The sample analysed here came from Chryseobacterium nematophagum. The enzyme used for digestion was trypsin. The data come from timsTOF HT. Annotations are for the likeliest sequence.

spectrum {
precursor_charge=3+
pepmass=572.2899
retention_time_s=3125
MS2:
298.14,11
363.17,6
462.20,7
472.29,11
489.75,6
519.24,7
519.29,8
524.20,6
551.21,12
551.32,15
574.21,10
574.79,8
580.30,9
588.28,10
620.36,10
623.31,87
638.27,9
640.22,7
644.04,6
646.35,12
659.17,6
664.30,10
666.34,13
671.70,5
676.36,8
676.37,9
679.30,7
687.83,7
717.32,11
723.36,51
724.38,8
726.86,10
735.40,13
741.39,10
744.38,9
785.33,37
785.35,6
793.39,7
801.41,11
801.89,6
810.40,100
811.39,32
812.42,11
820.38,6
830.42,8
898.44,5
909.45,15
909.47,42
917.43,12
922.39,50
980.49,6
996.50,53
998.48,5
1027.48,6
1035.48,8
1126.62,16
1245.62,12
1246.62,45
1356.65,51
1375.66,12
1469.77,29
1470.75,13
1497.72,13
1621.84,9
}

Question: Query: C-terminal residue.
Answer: Lysine, i.e. K.

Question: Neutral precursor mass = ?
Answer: By the relation M = (m/z − 1.00728) × 3, M is 1713.848 Da.

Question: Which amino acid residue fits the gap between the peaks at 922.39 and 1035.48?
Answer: The gap comes to 113.09. The residue that fits is leucine or isoleucine (L/I), residue mass 113.08.

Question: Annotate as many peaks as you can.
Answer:
638.27 y5
785.33 y6 +F
922.39 y7 +H
1035.48 y8 +L
574.79 y9++ +L
1245.62 y10 +P
623.31 y10++
687.83 y11++ +E
744.38 y12++ +I
801.41 y13++ +N
1497.72 b12
1356.65 y11-H2O
574.21 internal HFC[+57.0215]E

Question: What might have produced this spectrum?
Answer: {"LNIEPLLHFC[+57.0215]EMAK": "probable, 90%"}

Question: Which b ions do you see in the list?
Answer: b12.

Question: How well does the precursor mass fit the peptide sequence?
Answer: Using the theoretical m/z of 572.2934, one obtains an error of -6.0 ppm.

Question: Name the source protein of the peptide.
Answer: NAD-dependent epimerase/dehydratase family protein (D1631_09135, A0A3M7TG56), residues 96 to 109; it is shared, with other genes numbering 1.